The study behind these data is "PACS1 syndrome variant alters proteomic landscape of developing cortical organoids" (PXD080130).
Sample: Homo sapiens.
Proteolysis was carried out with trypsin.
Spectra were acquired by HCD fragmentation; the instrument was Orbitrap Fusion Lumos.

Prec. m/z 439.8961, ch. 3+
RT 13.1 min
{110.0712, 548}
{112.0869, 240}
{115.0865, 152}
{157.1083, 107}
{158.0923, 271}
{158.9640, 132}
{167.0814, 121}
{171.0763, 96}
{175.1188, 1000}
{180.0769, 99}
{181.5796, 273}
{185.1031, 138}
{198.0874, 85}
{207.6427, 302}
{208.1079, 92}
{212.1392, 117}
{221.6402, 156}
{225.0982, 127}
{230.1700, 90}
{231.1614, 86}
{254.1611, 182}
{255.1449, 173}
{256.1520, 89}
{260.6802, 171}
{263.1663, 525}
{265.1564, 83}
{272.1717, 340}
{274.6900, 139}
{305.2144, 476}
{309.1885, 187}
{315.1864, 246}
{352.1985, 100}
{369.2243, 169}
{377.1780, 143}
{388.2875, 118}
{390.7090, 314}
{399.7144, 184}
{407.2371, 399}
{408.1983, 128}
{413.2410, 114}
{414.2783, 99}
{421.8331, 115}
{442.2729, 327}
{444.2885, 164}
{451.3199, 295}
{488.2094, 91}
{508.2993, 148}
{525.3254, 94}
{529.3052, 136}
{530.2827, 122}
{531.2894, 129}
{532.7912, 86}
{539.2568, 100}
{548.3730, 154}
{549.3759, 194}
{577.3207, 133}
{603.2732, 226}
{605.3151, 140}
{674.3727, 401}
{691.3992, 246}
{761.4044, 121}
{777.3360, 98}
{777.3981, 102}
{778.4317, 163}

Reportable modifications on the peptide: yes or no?
Yes, this peptide has a TMTpro tag on the N-terminus and phosphorylation on S4.

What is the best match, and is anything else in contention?
[TMTpro]-HSPS[Phospho]PRPR
Chance of being right: 99%

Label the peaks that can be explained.
175.1188 -> y1; 272.1717 -> y2; 525.3254 -> y4; 263.1663 -> y4^2; 442.2729 -> b1; 221.6402 -> b1^2; 529.3052 -> b2; 265.1564 -> b2^2; 157.1083 -> y1-18; 158.0923 -> y1-17; 254.1611 -> y2-18; 255.1449 -> y2-17; 508.2993 -> y4-17; 691.3992 -> y6-98; 778.4317 -> y7-98; 256.1520 -> b2-18^2; 414.2783 -> a1; 407.2371 -> prec-98^3; 110.0712 -> H immonium; 112.0869 -> R-17 immonium; 305.2144 -> cleaved tag